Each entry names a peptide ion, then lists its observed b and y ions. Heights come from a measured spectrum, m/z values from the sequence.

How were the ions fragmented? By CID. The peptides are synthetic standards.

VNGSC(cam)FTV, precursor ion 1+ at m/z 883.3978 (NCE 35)
271.1401	4	b_3
358.1721	4	b_4
366.2024	6	y_3
518.2028	24	b_5
526.2330	41	y_4
613.2650	18	y_5
665.2712	80	b_6
670.2865	41	y_6
766.3188	100	b_7
784.3294	98	y_7

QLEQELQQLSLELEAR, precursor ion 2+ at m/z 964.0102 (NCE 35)
371.1925	6	b_3
375.1987	15	y_3
488.2827	39	y_4
499.2511	6	b_4
529.7957	3	y_9++
593.8250	9	y_10++
617.3253	61	y_5
628.2937	6	b_5
650.3670	6	y_11++
714.8883	3	y_12++
730.4094	58	y_6
741.3777	18	b_6
817.4414	100	y_7
843.4388	9	y_14++
869.4363	36	b_7
899.9809	30	y_15++
930.5255	45	y_8
997.4949	12	b_8
1058.5841	42	y_9
1110.5790	33	b_9
1186.6426	42	y_10
1197.6110	21	b_10
1299.7267	18	y_11
1310.6951	15	b_11
1428.7693	9	y_12
1439.7377	12	b_12
1552.8217	6	b_13
1556.8279	6	y_13
1681.8643	6	b_14
1685.8705	18	y_14
1752.9014	6	b_15

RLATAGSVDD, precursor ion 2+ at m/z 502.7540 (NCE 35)
249.0717	46	y_2
270.1924	2	b_2
329.1876	2	b_7++
341.2296	13	b_3
348.1401	10	y_3
378.7218	9	b_8++
435.1722	5	y_4
436.2352	80	b_9++
442.2773	12	b_4
492.1936	7	y_5
513.3143	17	b_5
563.2308	8	y_6
570.3358	9	b_6
657.3679	34	b_7
664.2784	8	y_7
735.3156	2	y_8
756.4363	100	b_8
871.4632	12	b_9

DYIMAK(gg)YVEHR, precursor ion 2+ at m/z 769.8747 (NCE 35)
279.0975	33	b_2
312.1779	40	y_2
352.1797	5	y_5++
392.1816	31	b_3
441.2205	50	y_3
473.2487	10	y_6++
500.2339	4	b_7++
508.7672	25	y_7++
523.2221	8	b_4
540.2889	35	y_4
549.7681	4	b_8++
574.2875	86	y_8++
594.2592	13	b_5
614.2894	5	b_9++
630.8295	42	y_9++
682.8188	7	b_10++
703.3522	100	y_5
712.3612	55	y_10++
836.3971	22	b_6
945.4901	49	y_6
999.4604	13	b_7
1016.5272	78	y_7
1098.5288	15	b_8
1147.5677	46	y_8
1227.5714	14	b_9
1260.6517	7	y_9
1364.6304	14	b_10

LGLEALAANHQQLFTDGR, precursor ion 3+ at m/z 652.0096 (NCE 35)
232.1404	8	y_2
284.1969	5	b_3
298.1454	4	y_5++
347.1674	3	y_3
354.6874	1	y_6++
413.2395	9	b_4
418.7167	1	y_7++
448.2150	12	y_4
482.7460	2	y_8++
484.2766	15	b_5
495.7720	1	b_10++
551.2755	15	y_9++
559.8013	8	b_11++
595.2834	50	y_5
597.3607	21	b_6
608.2969	30	y_10++
623.8306	25	b_12++
643.8154	32	y_11++
668.3978	9	b_7
679.3340	100	y_12++
680.3726	34	b_13++
708.3675	18	y_6
735.8760	74	y_13++
739.4349	11	b_8
753.9068	4	b_14++
771.3946	93	y_14++
836.4261	68	y_7
853.4778	8	b_9
861.9441	13	b_16++
892.4579	9	y_16++
920.9686	31	y_17++
964.4847	1	y_8
990.5367	2	b_10
1101.5436	1	y_9
1118.5953	2	b_11

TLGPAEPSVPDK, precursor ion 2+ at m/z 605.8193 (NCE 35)
215.1390	6	b_2
262.1397	2	y_2
272.1605	3	b_3
359.1925	43	y_3
440.2504	2	b_5
470.2427	26	y_9++
498.7535	100	y_10++
555.2955	3	y_11++
569.2930	12	b_6
642.3457	49	y_6
753.3777	2	b_8
771.3883	8	y_7
842.4254	4	y_8
852.4462	38	b_9
939.4782	13	y_9
996.4996	50	y_10

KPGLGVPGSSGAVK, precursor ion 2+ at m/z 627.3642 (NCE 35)
226.1550	9	b_2
246.1812	4	y_2
283.1765	2	b_3
317.2183	1	y_3
325.2052	6	b_7++
374.2398	2	y_4
396.2605	22	b_4
397.2320	3	b_9++
453.2820	3	b_5
461.2718	2	y_5
469.2587	1	b_11++
504.7773	8	b_12++
548.3038	2	y_6
552.3504	51	b_6
554.3115	7	b_13++
563.3168	47	y_13++
605.3253	8	y_7
649.4032	2	b_7
702.3781	100	y_8
793.4567	2	b_9
801.4465	8	y_9
858.4680	32	y_10
880.4887	4	b_10
937.5101	2	b_11
971.5520	9	y_11
1008.5472	19	b_12
1028.5735	32	y_12
1107.6157	32	b_13
1125.6262	19	y_13

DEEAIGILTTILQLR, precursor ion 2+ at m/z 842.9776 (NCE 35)
245.0768	3	b_2
288.2030	28	y_2
374.1194	5	b_3
416.2616	65	y_3
422.7662	2	y_7++
445.1565	23	b_4
529.3456	88	y_4
535.8502	3	y_9++
558.2406	38	b_5
615.2620	17	b_6
620.9030	7	y_11++
642.4297	43	y_5
656.4216	100	y_12++
720.9429	5	y_13++
728.3461	80	b_7
743.4774	60	y_6
785.4642	2	y_14++
942.4778	35	b_9
957.6091	88	y_8
1043.5255	10	b_10
1070.6932	12	y_9
1127.7147	85	y_10
1156.6096	23	b_11
1240.7987	13	y_11
1269.6936	58	b_12
1311.8358	7	y_12
1397.7522	28	b_13
1510.8363	32	b_14

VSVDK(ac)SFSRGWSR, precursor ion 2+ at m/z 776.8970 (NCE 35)
262.1510	1	y_2
286.1761	4	b_3
401.2031	1	b_4
448.2303	1	y_3
491.7463	2	y_8++
505.2518	11	y_4
553.2855	2	b_10++
571.3086	1	b_5
576.7991	100	y_9++
634.3126	5	y_10++
646.3251	2	b_11++
658.3406	1	b_6
661.3528	4	y_5
683.8467	3	y_11++
689.8411	2	b_12++
727.3628	4	y_12++
748.3849	74	y_6
1048.5422	7	b_9
1105.5636	2	b_10
1267.6178	3	y_10
1291.6429	4	b_11
1378.6750	6	b_12

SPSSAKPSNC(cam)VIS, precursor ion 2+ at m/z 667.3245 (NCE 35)
219.1339	6	y_2
272.1241	2	b_3
359.1561	3	b_4
371.6901	1	b_8++
430.1932	18	b_5
478.2330	2	y_4
488.2500	2	y_9++
508.7269	8	b_10++
531.7661	2	y_10++
558.2882	100	b_6
575.2820	2	y_11++
592.2759	6	y_5
614.8032	82	b_12++
623.8085	4	y_12++
655.3409	3	b_7
742.3730	3	b_8
776.3607	11	y_7
856.4159	3	b_9
904.4557	5	y_8
975.4928	4	y_9
1016.4466	5	b_10
1062.5248	2	y_10
1115.5150	23	b_11
1149.5569	2	y_11